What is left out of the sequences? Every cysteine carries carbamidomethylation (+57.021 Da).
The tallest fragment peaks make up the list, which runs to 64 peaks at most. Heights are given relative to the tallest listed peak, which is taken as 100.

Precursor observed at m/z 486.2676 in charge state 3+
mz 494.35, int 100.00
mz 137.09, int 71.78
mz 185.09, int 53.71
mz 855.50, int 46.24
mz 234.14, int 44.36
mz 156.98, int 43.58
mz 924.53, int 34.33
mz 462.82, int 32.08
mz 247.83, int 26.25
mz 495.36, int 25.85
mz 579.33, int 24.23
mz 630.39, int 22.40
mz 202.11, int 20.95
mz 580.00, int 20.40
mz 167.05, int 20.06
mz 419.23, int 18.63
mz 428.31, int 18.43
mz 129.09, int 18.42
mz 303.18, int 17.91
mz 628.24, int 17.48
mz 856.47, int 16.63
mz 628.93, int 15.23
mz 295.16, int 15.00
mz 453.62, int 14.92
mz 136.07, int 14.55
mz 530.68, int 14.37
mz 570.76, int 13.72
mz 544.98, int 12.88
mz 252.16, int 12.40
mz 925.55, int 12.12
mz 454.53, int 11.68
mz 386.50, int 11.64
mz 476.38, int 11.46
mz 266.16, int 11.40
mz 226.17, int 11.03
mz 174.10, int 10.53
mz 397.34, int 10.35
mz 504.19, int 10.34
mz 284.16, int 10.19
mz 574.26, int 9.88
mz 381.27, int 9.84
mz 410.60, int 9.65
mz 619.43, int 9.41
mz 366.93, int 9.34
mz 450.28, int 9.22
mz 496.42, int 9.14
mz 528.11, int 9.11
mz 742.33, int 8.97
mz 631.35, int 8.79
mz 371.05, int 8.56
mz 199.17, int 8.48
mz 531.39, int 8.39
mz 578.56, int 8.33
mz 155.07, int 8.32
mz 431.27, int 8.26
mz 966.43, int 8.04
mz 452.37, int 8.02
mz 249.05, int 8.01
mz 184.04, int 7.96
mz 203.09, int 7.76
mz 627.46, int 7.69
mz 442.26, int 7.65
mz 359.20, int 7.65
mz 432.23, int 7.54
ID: SNPK(+8)S(ph)PQK(+8)PIVR(+10) (prob. 0.99)
Chemical formula: C41[13C]18H104N11[15N]8O20P | Error: +0.0 ppm | Cleavages seen: 8 of 11 | Neutral mass: 1455.781 Da
Assignments:
167.05	y1-H2O+
174.10	a2+
184.04	b2-H2O+
185.09	y1+
199.17	y3++
202.11	b2+
266.16	y2-H2O+
284.16	y2+
359.20	b10-H3PO4+++
397.34	y3+
428.31	y7++
453.62	precursor-H3PO4+++
462.82	y8-H3PO4++
494.35	y4+
495.36	y4+ 13C
504.19	b5-H3PO4+
530.68	b9++
574.26	a5+
580.00	y9++
630.39	y5+
631.35	y5+ 13C
855.50	y7+
856.47	y7+ 13C
924.53	y8-H3PO4+
925.55	y8-H3PO4+ 13C

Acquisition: Material from Homo sapiens was analysed. Instrument: Orbitrap Fusion. Expect fragment mass errors of up to 0.5 m/z.